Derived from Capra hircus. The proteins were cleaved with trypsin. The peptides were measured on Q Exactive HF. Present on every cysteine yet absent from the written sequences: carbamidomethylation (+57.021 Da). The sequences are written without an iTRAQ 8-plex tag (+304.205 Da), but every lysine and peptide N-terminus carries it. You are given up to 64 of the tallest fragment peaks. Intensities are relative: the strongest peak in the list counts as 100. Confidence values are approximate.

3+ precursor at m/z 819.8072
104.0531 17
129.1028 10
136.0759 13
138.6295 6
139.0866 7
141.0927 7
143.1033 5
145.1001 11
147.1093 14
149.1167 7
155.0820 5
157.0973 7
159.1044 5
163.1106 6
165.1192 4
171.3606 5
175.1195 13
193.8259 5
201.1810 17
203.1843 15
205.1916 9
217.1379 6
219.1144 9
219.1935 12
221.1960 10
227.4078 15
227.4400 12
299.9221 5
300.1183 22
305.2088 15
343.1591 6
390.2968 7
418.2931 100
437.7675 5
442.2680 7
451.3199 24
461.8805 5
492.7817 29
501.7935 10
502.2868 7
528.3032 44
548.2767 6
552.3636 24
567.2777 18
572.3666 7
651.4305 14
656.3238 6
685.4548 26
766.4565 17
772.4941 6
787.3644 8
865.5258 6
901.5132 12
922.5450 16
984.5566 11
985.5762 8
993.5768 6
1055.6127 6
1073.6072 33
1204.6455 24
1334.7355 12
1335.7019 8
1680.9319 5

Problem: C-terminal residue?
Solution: K, that is, lysine.

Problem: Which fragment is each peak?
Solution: 451.3199 = y1; 552.3636 = y2; 651.4305 = y3; 766.4565 = y4; 865.5258 = y5; 922.5450 = y6; 993.5768 = y7; 418.2931 = b1; 572.3666 = b3; 685.4548 = b4; 901.5132 = b6; 1073.6072 = b8; 1204.6455 = b9; 984.5566 = b7-H2O; 390.2968 = a1; 129.1028 = internal GV-CO; 155.0820 = internal PG; 157.0973 = internal GV; 343.1591 = internal AGVD; 104.0531 = M immonium; 305.2088 = whole tag

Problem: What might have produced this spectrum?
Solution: LPGISETAMIFAGVDVTK (0.90)

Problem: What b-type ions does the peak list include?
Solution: b1, b3, b4, b6, b8 and b9.

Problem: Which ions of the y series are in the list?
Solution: y1, y2, y3, y4, y5, y6 and y7.

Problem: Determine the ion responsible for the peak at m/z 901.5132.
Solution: Ion: b6. m/z: 901.5132. Corresponds to the first 6 residues (LPGISE), charge 1+.

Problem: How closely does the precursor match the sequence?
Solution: A theoretical m/z of 819.8009 puts the error at +7.6 ppm.